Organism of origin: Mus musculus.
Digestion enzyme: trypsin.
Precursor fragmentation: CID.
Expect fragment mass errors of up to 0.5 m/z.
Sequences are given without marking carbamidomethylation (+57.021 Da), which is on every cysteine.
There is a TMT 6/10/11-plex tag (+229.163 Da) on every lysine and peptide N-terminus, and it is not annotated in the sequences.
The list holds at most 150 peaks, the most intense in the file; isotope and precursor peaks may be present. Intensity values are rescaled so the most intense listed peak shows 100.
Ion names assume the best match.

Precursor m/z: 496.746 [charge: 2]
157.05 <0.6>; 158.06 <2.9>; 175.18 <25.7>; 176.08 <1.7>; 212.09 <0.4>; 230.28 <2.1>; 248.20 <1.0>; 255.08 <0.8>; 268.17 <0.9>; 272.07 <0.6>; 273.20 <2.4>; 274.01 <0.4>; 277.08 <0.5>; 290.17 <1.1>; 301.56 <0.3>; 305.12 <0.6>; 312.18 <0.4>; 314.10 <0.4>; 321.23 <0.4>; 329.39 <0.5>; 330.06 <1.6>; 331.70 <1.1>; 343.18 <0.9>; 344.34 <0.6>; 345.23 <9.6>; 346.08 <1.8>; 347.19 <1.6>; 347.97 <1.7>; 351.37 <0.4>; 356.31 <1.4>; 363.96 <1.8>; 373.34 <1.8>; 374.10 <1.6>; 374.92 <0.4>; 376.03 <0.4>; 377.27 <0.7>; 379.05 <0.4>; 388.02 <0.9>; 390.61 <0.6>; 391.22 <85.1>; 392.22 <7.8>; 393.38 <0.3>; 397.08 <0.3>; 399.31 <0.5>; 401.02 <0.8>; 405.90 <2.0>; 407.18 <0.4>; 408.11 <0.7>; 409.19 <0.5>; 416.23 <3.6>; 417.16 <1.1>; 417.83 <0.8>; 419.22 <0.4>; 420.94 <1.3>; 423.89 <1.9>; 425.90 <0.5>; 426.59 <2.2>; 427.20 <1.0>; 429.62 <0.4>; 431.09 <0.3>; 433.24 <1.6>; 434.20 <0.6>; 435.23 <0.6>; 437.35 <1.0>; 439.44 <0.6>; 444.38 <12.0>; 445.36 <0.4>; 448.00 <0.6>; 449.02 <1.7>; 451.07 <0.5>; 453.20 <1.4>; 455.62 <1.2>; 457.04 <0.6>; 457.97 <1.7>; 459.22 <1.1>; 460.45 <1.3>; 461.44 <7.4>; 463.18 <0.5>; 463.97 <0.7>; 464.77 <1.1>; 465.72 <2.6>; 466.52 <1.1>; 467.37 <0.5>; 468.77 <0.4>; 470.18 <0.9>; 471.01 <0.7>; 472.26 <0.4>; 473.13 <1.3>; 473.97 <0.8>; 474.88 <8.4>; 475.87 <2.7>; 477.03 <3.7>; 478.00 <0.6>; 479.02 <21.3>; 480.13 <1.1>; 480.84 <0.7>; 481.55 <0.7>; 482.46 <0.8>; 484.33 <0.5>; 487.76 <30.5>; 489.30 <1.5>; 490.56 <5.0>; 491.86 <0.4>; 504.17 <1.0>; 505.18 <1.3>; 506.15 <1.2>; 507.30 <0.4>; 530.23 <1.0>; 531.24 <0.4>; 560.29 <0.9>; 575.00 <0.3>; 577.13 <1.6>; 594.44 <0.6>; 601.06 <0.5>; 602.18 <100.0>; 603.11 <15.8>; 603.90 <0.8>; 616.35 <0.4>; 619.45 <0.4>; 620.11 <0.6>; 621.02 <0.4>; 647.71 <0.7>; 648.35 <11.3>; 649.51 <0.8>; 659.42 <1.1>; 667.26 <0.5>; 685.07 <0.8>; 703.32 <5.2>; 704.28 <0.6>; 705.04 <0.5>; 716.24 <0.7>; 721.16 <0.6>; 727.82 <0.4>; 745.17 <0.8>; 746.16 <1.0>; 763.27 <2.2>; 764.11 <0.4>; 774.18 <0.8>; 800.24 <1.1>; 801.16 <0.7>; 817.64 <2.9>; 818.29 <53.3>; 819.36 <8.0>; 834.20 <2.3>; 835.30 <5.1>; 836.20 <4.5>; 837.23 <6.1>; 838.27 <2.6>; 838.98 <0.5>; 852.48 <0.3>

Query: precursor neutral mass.
It is 991.477 Da, since (m/z − 1.00728) × 2 gives that value.

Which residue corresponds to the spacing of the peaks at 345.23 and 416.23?
The interval measures 71.00 and matches alanine (A), residue mass 71.04.

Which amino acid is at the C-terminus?
Arginine (R)

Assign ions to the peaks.
y1 +R	175.18
y3 +TD	391.22
y6 +AAD	648.35
b1 +D	345.23
b2 +A	416.23
b4 +AD	602.18
b5 +T	703.32
b6 +D	818.29
y1-NH3	158.06
y2-NH3	273.20
prec-H2O 2+	487.76
y3 isotope	392.22
b2 isotope	417.16
b4 isotope	603.11
y6 isotope	649.51
b5 isotope	704.28
b6 isotope	819.36

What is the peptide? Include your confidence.
DAADTDR
Est. probability: 99%